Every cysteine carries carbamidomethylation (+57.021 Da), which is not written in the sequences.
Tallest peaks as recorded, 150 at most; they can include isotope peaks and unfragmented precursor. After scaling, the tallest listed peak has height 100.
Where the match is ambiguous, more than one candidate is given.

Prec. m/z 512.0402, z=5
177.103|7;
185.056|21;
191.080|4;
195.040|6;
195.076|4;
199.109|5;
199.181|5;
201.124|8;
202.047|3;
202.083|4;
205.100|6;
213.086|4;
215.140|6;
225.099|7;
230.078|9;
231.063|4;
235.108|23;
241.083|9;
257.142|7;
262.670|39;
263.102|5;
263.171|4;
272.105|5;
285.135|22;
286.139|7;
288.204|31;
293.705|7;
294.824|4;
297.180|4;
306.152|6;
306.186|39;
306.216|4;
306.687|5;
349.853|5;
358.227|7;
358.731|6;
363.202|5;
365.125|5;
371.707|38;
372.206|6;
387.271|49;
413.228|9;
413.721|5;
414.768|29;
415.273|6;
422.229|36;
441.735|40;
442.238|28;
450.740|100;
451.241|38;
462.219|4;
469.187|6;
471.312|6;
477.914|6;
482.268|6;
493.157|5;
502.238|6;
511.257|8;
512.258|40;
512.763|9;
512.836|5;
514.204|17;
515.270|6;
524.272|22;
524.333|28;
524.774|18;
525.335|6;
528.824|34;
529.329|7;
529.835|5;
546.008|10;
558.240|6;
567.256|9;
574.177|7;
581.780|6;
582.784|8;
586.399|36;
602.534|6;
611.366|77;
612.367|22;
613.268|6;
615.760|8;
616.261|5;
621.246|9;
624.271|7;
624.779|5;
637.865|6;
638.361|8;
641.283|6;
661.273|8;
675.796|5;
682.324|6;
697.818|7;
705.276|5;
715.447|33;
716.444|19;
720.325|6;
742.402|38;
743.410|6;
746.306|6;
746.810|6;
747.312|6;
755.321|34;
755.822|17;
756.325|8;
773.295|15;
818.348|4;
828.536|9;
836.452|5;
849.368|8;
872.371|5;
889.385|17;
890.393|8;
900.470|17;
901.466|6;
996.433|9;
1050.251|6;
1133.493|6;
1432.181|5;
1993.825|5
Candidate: DNFHFEVKDDFDFGTMSHVIR
Probability correct: 0.99
Modified residues: none | Formula: C115H162N30O35S | Calculated mass: 2555.1540 Da | Explained intensity: 64% | Bonds covered: 14 of 20 | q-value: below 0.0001 | Protein match: NAD(P) transhydrogenase, mitochondrial (Nnt, Q61941) | Organism: Mus musculus | Stretches of unproven order: D1-N2, F3-H4, E6-V7, K8-D10, I20-R21
Identified fragments: 202.083 [a2], 225.099 [int SH], 230.078 [b2], 231.063 [int DD], 235.108 [int DF-CO], 257.142 [int FH-CO], 262.670 [y4 2+], 263.102 [int DF], 263.171 [y4 2+ 13C], 285.135 [int FH], 286.139 [int FH 13C], 288.204 [y2], 297.180 [y5-H2O 2+], 306.186 [y5 2+], 306.687 [y5 2+ 13C], 349.853 [y9 3+], 371.707 [y6 2+], 372.206 [y6 2+ 13C], 387.271 [y3], 413.228 [y7-H2O 2+], 413.721 [y7-NH3 2+], 422.229 [y7 2+], 441.735 [y8-H2O 2+], 442.238 [y8-H2O 2+ 13C], 450.740 [y8 2+], 451.241 [y8 2+ 13C], 493.157 [int DDFD], 514.204 [b4], 515.270 [y9-H2O 2+], 524.272 [y9 2+], 524.333 [y4], 524.774 [y9 2+ 13C], 525.335 [y4 13C], 558.240 [b9-NH3 2+], 581.780 [y10 2+], 611.366 [y5], 612.367 [y5 13C], 615.760 [b10-NH3 2+], 616.261 [b10-NH3 2+ 13C], 624.271 [b10 2+], 661.273 [b5], 697.818 [b11 2+], 742.402 [y6], 743.410 [y6 13C], 746.306 [b12-H2O 2+], 746.810 [b12-NH3 2+], 747.312 [b12-NH3 2+ 13C], 755.321 [b12 2+], 755.822 [b12 2+ 13C], 756.325 [b12 2+ 13C2], 773.295 [b6-NH3], 872.371 [b7-NH3], 889.385 [b7], 890.393 [b7 13C], 900.470 [y8], 901.466 [y8 13C]

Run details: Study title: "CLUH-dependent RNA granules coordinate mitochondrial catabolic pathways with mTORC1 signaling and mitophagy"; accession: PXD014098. The sample was prepared from Mus musculus. Sample conditions: material: primary hepatocytes; genotype: liver-specific Cluh knockout. The proteins had been digested by trypsin. The measurements used Q Exactive as the mass spectrometer and HCD for fragmentation.